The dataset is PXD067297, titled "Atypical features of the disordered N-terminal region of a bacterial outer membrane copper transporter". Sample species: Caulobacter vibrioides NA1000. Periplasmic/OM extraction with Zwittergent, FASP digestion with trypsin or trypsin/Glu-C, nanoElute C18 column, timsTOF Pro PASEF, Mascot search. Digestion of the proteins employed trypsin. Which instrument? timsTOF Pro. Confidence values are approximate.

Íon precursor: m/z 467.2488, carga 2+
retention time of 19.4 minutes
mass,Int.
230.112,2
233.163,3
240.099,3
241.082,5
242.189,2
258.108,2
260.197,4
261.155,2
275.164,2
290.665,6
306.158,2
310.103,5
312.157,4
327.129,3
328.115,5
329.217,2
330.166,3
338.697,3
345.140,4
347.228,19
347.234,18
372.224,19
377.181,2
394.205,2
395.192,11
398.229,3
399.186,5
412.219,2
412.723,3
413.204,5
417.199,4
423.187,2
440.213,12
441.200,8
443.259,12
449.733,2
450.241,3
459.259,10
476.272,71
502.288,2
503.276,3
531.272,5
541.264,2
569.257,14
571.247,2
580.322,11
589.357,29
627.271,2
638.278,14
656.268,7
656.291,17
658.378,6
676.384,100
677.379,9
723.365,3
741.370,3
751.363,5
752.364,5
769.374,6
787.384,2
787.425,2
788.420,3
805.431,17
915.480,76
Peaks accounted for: 260.197: y2; 347.228: y3; 476.272: y4; 589.357: y5; 676.384: y6; 338.697: y6(2+); 805.431: y7; 258.108: b2; 345.140: b3; 787.384: b7; 242.189: y2-H2O; 329.217: y3-H2O; 658.378: y6-H2O; 787.425: y7-H2O; 240.099: b2-H2O; 241.082: b2-NH3; 327.129: b3-H2O; 328.115: b3-NH3; 440.213: b4-H2O; 441.200: b4-NH3; 569.257: b5-H2O; 656.291: b6-H2O; 769.374: b7-H2O; 230.112: a2; 312.157: int. ESI-H2O; 330.166: int. ESI; 417.199: int. SIES
Interpretation: QESIESLK
Estimated probability: 99%
Chemical formula: C39H68N10O16 | Calculated monoisotopic mass: 932.4815 Da | Explained intensity: 56% | Backbone bonds with an ion: 7 of 7 | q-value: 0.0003 | Protein: Large ribosomal subunit protein uL10 (rplJ, B8GZW1) | Measured neutral mass: 932.483 Da | Stretches of unproven order: none